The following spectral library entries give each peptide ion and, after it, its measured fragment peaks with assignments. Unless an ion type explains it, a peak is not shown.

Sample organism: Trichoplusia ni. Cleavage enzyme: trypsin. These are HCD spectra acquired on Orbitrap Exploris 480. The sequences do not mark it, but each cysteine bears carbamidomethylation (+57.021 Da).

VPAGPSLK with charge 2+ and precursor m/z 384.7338
mz 129.1033 intensity 15 (y1-H2O) / mz 130.0875 intensity 10 (y1-NH3) / mz 141.1036 intensity 16 (int. PA-CO) / mz 147.1139 intensity 10 (y1) /
mz 169.0983 intensity 6 (int. PA) / mz 169.1350 intensity 5 (a2) / mz 201.1243 intensity 6 (int. SL) / mz 335.2018 intensity 100 (y7 2+) /
mz 444.2854 intensity 7 (y4) / mz 501.3058 intensity 31 (y5) / mz 572.3445 intensity 51 (y6) / mz 669.3984 intensity 33 (y7)
Match probability: 0.99

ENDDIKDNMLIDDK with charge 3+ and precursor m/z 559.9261
mz 129.1032 intensity 64 (y1-H2O) / mz 130.0872 intensity 16 (y1-NH3) / mz 147.1138 intensity 36 (y1) / mz 226.0836 intensity 28 (b2-H2O) /
mz 230.0784 intensity 10 (int. ND) / mz 231.0627 intensity 6 (int. DD) / mz 244.1304 intensity 12 (y2-H2O) / mz 245.1151 intensity 7 (y2-NH3) /
mz 262.1414 intensity 100 (y2) / mz 341.1116 intensity 13 (b3-H2O) / mz 358.1741 intensity 9 (int. KDN) / mz 359.1551 intensity 6 (y3-H2O) /
mz 361.1194 intensity 7 (int. DNM) / mz 377.1689 intensity 66 (y3) / mz 456.1387 intensity 21 (b4-H2O) / mz 489.2148 intensity 10 (int. KDNM) /
mz 490.2537 intensity 79 (y4) / mz 537.7654 intensity 6 (y9-NH3 2+) / mz 546.2768 intensity 20 (y9 2+) / mz 602.8201 intensity 7 (y10 2+) /
mz 603.3392 intensity 50 (y5) / mz 734.3809 intensity 8 (y6) / mz 812.3487 intensity 11 (b7-H2O) / mz 848.4277 intensity 6 (y7) /
mz 926.3893 intensity 34 (b8-H2O) / mz 963.4501 intensity 22 (y8) / mz 1057.4299 intensity 7 (b9-H2O) / mz 1091.5454 intensity 11 (y9)
Match probability: 0.99

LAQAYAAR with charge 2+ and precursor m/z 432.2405
mz 136.0767 intensity 25 (immonium Y) / mz 157.1349 intensity 57 (a2) / mz 175.1202 intensity 35 (y1) / mz 185.1302 intensity 24 (b2) /
mz 200.1048 intensity 21 (int. AQ) / mz 229.1316 intensity 11 (y2-NH3) / mz 235.1094 intensity 8 (int. AY) / mz 240.6340 intensity 9 (y4 2+) /
mz 246.1580 intensity 13 (y2) / mz 300.1702 intensity 7 (y3-NH3) / mz 313.1896 intensity 12 (b3) / mz 317.1964 intensity 19 (y3) /
mz 480.2600 intensity 59 (y4) / mz 551.2984 intensity 100 (y5) / mz 662.3320 intensity 31 (y6-NH3) / mz 679.3588 intensity 89 (y6) /
mz 733.3703 intensity 9 (y7-NH3) / mz 750.3942 intensity 57 (y7)
Match probability: 0.99

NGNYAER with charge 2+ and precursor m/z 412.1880
mz 136.0764 intensity 71 (immonium Y) / mz 144.0780 intensity 31 (a2) / mz 155.0456 intensity 18 (b2-NH3) / mz 172.0731 intensity 46 (b2) /
mz 175.1201 intensity 58 (y1) / mz 304.1629 intensity 87 (y2) / mz 375.2006 intensity 84 (y3) / mz 538.2649 intensity 100 (y4) /
mz 635.2785 intensity 15 (y5-NH3) / mz 652.3106 intensity 53 (y5) / mz 709.3322 intensity 46 (y6)
Match probability: 0.99